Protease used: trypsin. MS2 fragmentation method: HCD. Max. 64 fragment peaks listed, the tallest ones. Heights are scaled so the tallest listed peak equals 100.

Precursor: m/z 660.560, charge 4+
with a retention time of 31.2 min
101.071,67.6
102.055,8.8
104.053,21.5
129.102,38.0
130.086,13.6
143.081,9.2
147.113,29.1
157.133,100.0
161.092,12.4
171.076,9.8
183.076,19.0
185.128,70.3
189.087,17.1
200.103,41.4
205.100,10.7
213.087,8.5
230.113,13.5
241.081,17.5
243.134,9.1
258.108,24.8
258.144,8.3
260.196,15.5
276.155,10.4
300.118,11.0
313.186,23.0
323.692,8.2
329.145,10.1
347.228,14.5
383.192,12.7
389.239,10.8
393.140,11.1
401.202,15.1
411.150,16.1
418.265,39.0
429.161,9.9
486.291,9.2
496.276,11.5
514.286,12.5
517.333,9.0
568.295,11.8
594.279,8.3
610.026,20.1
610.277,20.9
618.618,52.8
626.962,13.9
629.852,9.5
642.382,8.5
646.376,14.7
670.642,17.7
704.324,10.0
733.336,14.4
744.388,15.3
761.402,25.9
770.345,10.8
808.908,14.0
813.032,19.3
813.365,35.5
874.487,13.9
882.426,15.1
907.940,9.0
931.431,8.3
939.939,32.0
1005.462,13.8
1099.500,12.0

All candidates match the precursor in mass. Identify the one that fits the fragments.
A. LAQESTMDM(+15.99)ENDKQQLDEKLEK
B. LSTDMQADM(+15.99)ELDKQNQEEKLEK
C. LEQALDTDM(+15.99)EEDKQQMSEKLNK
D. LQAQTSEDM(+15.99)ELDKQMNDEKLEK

Best fit: A

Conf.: confident
Peak assignments: 147.113: y1, 276.155: y2, 389.239: y3, 517.333: y4, 646.376: y5, 323.692: y5(2+), 761.402: y6, 874.487: y7, 629.852: y10(2+), 744.388: y12(2+), 808.908: y13(2+), 882.426: y14(2+), 939.939: y15(2+), 626.962: y15(3+), 1005.462: y16(2+), 670.642: y16(3+), 704.324: y17(3+), 1099.500: y18(2+), 733.336: y18(3+), 185.128: b2, 313.186: b3, 129.102: y1-H2O, 130.086: y1-NH3, 258.144: y2-H2O, 907.940: y15-CH4SO(2+), 931.431: y15-NH3(2+), 157.133: a2, 161.092: int ST-CO, 171.076: int ST-H2O, 189.087: int ST, 200.103: int AQ, 230.113: int QE-CO, 243.134: int LE, 258.108: int QE, 329.145: int AQE, 101.071: immonium Q, 102.055: immonium E, 104.053: immonium M